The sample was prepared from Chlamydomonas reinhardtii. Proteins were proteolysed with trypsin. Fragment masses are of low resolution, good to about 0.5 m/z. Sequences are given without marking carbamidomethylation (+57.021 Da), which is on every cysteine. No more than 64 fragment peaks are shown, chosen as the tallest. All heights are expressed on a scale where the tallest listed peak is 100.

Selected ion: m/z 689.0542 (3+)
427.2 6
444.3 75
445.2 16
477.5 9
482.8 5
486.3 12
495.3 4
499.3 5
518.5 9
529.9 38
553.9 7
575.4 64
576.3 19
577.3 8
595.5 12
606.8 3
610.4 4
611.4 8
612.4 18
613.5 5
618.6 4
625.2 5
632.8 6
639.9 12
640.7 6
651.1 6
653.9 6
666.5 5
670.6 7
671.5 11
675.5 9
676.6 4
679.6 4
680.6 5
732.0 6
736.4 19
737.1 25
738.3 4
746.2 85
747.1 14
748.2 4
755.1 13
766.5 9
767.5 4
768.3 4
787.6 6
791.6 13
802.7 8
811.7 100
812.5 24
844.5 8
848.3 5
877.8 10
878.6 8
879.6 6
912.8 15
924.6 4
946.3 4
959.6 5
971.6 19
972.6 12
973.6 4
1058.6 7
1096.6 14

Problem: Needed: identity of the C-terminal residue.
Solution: Arginine, i.e. R.

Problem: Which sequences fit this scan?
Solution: KLQELPALAAADGVLMPATR [confident]

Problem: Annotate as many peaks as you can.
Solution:
444.3,y4
575.4,y5
787.6,y7
844.5,y8
959.6,y9
912.8,y18++
499.3,b4
612.4,b5
518.5,b10++
553.9,b11++
611.4,b12++
639.9,b13++
746.2,b15++
811.7,b16++
671.5,y6-NH3
595.5,b5-NH3
737.1,b15-H2O++
445.2,y4 M+1
576.3,y5 M+1
613.5,b5 M+1

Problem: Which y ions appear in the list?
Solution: y4, y5, y7, y8, y9 and y18.